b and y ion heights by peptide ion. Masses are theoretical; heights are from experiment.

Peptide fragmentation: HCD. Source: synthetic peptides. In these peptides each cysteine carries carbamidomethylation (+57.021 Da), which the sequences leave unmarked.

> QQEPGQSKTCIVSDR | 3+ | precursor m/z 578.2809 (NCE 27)
175.119 71 (y1+)
257.124 71 (b2+)
377.178 71 (y3+)
386.167 18 (b3+)
425.708 18 (y7++)
476.246 143 (y4+)
489.755 54 (y8++)
533.271 143 (y9++)
572.756 18 (b10++)
589.330 71 (y5+)
597.301 71 (y10++)
625.812 125 (y11++)
674.338 999 (y12++)
738.859 250 (y13++)
749.361 54 (y6+)
850.409 107 (y7+)

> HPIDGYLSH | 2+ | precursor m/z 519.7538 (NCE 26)
156.077 310 (y1+)
235.119 170 (b2+)
243.109 150 (y2+)
348.203 20 (b3+)
356.193 20 (y3+)
442.219 20 (b8++)
451.224 400 (y8++)
463.230 20 (b4+)
519.256 50 (y4+)
520.251 999 (b5+)
576.278 50 (y5+)
683.315 40 (b6+)
691.305 120 (y6+)
796.399 90 (b7+)
804.389 120 (y7+)
883.431 160 (b8+)
901.441 290 (y8+)

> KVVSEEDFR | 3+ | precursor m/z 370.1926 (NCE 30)
175.119 390 (y1+)
228.171 30 (b2+)
322.187 999 (y2+)
327.239 120 (b3+)
414.271 70 (b4+)
437.214 370 (y3+)
543.314 100 (b5+)
566.257 160 (y4+)
695.299 20 (y5+)

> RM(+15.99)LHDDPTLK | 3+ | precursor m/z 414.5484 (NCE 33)
147.113 350 (y1+)
260.197 140 (y2+)
277.647 90 (b4++)
304.144 40 (b2+)
335.160 160 (b5++)
361.245 50 (y3+)
392.674 999 (b6++)
413.209 20 (y7++)
417.228 120 (b3+)
441.200 220 (b7++)
458.297 270 (y4+)
491.724 50 (b8++)
554.287 50 (b4+)
573.324 30 (y5+)
669.314 40 (b5+)
688.351 80 (y6+)
784.341 220 (b6+)

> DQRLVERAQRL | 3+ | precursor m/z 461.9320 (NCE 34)
132.102 125 (y1+)
244.093 125 (b2+)
322.204 500 (y5++)
386.725 250 (y6++)
400.194 250 (b3+)
416.262 125 (y3+)
436.259 874 (y7++)
449.249 250 (b7++)
487.299 500 (y4+)
492.801 999 (y8++)
513.278 375 (b4+)
548.797 250 (b9++)
612.346 125 (b5+)
741.389 125 (b6+)

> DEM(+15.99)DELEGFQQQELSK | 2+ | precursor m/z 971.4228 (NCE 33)
147.113 180 (y1+)
234.145 509 (y2+)
245.077 340 (b2+)
347.229 270 (y3+)
392.112 759 (b3+)
476.271 300 (y4+)
507.139 400 (b4+)
604.330 280 (y5+)
636.182 400 (b5+)
732.389 280 (y6+)
749.266 120 (b6+)
860.447 300 (y7+)
878.308 60 (b7+)
935.330 20 (b8+)
1007.516 170 (y8+)
1064.537 999 (y9+)
1082.398 40 (b9+)
1193.580 559 (y10+)
1306.664 330 (y11+)
1435.706 90 (y12+)
1550.733 110 (y13+)

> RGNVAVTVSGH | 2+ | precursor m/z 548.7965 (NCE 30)
156.077 999 (y1+)
213.098 470 (y2+)
300.130 559 (y3+)
349.701 40 (b7++)
399.199 100 (y4+)
427.241 30 (b4+)
498.278 100 (b5+)
500.246 180 (y5+)
597.347 230 (b6+)
599.315 40 (y6+)
670.352 30 (y7+)
698.394 170 (b7+)
797.463 360 (b8+)
884.495 350 (b9+)
941.516 799 (b10+)